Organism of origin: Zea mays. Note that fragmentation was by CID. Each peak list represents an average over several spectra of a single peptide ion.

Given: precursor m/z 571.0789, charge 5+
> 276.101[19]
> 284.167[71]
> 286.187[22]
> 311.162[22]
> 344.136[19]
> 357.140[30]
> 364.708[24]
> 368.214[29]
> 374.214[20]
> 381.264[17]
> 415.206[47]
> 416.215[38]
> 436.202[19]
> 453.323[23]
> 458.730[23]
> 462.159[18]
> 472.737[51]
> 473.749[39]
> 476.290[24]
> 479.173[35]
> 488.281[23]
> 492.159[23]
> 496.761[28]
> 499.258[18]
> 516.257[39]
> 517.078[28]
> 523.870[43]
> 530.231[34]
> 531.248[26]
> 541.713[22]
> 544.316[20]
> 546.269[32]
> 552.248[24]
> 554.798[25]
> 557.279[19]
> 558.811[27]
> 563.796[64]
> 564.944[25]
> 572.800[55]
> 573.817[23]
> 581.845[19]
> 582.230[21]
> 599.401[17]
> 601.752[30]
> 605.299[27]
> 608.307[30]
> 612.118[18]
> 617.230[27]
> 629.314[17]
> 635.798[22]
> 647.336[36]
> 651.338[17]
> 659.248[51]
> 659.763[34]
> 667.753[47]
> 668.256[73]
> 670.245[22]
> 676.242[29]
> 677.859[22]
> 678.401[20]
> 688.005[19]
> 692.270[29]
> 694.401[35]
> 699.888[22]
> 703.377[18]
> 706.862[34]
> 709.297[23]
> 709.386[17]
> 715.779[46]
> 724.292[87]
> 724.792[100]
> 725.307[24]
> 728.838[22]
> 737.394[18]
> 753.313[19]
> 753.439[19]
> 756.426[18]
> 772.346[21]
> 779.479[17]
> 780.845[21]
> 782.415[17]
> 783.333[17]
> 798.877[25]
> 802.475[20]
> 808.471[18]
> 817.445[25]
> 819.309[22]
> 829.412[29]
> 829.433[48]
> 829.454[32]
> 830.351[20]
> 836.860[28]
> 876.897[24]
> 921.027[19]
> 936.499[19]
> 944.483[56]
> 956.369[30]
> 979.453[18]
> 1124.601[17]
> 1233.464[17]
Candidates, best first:
1) RKPVQGYDISFLITNYHC[Carbamidomethyl]EDMHK, probability 99%
Modified residues: carbamidomethylation on C18; Formula: C126H191N35O37S2; Backbone bonds with an ion: 12 of 22
Marked peaks:
* 284.167 = y2
* 415.206 = y3
* 530.231 = y4
* 819.309 = y6
* 956.369 = y7
* 1233.464 = y9
* 617.230 = y9^2+
* 667.753 = y10^2+
* 724.292 = y11^2+
* 780.845 = y12^2+
* 829.454 = b7
* 944.483 = b8
* 472.737 = b8^2+
* 572.800 = b10^2+
* 659.248 = y10-NH3^2+
* 715.779 = y11-NH3^2+
* 563.796 = b10-H2O^2+
* 668.256 = y10^2+ isotope
* 724.792 = y11^2+ isotope